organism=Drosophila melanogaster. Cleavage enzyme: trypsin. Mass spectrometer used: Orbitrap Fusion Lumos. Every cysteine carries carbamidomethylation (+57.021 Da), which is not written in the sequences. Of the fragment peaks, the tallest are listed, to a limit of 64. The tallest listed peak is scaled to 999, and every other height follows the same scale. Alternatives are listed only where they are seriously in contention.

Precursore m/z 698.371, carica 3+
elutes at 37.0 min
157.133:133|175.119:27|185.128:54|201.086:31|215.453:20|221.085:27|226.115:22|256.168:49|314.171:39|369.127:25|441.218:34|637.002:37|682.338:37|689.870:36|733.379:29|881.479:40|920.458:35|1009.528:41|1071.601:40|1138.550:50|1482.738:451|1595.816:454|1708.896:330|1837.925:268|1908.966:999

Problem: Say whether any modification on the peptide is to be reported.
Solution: Modifications to report: none.

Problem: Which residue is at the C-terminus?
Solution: R (arginine).

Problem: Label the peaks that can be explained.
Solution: y1+ +R at 175.119, y3+ +HE at 441.218, y8+ at 1009.528, y9+ +E at 1138.550, y12+ +SEK at 1482.738, y13+ +I at 1595.816, y14+ +L at 1708.896, y15+ +E at 1837.925, y16+ +A at 1908.966, b2+ +AI at 185.128, b3+ +A at 256.168, a2+ at 157.133, int AE at 201.086, int IAE at 314.171

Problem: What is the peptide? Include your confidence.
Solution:
* AIAELISEKEQQAQLHER	0.99